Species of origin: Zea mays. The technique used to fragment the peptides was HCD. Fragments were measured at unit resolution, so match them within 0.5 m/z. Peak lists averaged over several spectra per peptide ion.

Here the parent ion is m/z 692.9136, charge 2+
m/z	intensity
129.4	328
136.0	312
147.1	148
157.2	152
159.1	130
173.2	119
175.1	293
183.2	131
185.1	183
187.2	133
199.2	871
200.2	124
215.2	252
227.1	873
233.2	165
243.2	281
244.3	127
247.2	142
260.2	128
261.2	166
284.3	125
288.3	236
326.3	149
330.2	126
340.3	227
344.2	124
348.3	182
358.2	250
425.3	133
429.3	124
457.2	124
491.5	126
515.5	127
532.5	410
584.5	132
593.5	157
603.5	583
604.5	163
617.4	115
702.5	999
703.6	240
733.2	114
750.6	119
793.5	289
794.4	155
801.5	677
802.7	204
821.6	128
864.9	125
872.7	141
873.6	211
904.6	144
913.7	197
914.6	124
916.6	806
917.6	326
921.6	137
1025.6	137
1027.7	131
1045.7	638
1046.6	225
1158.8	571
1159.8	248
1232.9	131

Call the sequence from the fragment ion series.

The precursor m/z of 692.9136 at charge 2+ translates to a neutral mass of 1383.813 Da.

Reading from the C-terminal end, the y series starts at water plus a proton (19.018):
y1 175.1: +156.1 = R
y ion 532.5: +357.4 = an unresolved gap
y ion 603.5: +71.0 = A
y ion 702.5: +99.0 = V
y ion 801.5: +99.0 = V
y ion 916.6: +115.1 = D
y ion 1045.7: +129.1 = E
y ion 1158.8: +113.1 = L/I
The gap from the last y ion to the whole peptide (MH+) is 226.0, which corresponds to perhaps E + P, or L/I + L/I (order unknown)

b series read N-terminus first; origin at a proton (1.007):
b2 227.1: +226.1 = perhaps E + P, or L/I + L/I (order unknown)
b3 340.3: +113.2 = L/I
b5 584.5: +244.2 = perhaps D + E, or F + P, or L/I + M, or M(+15.99) + P (order unknown)

Partial sequence: <226.1>LEDVVA<357.4>R. Mass does not tell L from I, so L stands for either.

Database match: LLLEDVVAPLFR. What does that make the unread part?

226.1: LL, 226.168 by calculation
357.4: PLF, 357.205 by calculation
The whole peptide comes to 1383.813 Da, against 1383.813 measured.

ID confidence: 99%
Ions assigned: 157.2 -> y1-H2O; 175.1 -> y1; 199.2 -> a2; 227.1 -> b2; 340.3 -> b3; 515.5 -> y4-NH3; 532.5 -> y4; 584.5 -> b5; 603.5 -> y5; 604.5 -> y5 isotope; 702.5 -> y6; 703.6 -> y6 isotope; 801.5 -> y7; 802.7 -> y7 isotope; 916.6 -> y8; 917.6 -> y8 isotope; 1045.7 -> y9; 1046.6 -> y9 isotope; 1158.8 -> y10; 1159.8 -> y10 isotope